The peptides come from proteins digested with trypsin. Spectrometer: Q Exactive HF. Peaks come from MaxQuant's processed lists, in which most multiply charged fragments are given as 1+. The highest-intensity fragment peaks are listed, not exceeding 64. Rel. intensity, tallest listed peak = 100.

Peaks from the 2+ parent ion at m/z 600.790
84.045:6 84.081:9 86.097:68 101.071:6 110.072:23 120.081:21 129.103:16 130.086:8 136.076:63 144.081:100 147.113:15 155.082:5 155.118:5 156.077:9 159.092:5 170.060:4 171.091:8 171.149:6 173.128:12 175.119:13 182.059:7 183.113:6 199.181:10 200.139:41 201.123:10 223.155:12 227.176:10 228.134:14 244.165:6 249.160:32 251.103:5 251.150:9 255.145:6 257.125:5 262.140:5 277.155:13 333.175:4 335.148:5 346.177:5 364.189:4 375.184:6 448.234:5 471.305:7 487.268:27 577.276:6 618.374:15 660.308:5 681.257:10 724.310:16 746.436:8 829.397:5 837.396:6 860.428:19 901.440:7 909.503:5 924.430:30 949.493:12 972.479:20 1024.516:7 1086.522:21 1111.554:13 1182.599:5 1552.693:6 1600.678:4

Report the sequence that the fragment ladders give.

The 2+ precursor at m/z 600.790 corresponds to a neutral mass of 1199.565 Da.

The y ladder begins at 19.018 (water plus a proton) and is read from the C-terminus:
y1 175.119: +156.101 = R
y2 335.148: +160.029 = C(+57.02)
y3 448.234: +113.086 = L/I
y4 577.276: +129.042 = E
y5 724.310: +147.034 = M(+15.99)
y6 837.396: +113.086 = L/I
y7 924.430: +87.034 = S
Remainder from the last y ion to MH+: 276.14 = a gap consistent with L/I + Y

Reading from the N-terminal end, the b series starts at a proton (1.007):
b2 277.155: +276.148 = a gap consistent with L/I + Y
b3 364.189: +87.034 = S

So far the sequence reads <gap 276.148>SLM(ox)ELC(cam)R, with masses in place of the unread parts. L stands for leucine or isoleucine, which have the same mass.

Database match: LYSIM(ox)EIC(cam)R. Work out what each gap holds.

LY accounts for the 276.148 gap (calc. 276.147).
Total: 1199.568 Da calculated, 1199.565 Da from the precursor.

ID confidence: 0.99
Interpreted peaks:
  84.045 immonium E-H2O
  86.097 immonium L/I
  136.076 immonium Y
  175.119 y1
  249.160 a2
  277.155 b2
  335.148 y2
  346.177 b3-H2O
  364.189 b3
  448.234 y3
  577.276 y4
  724.310 y5
  837.396 y6
  860.428 y7-CH4SO
  924.430 y7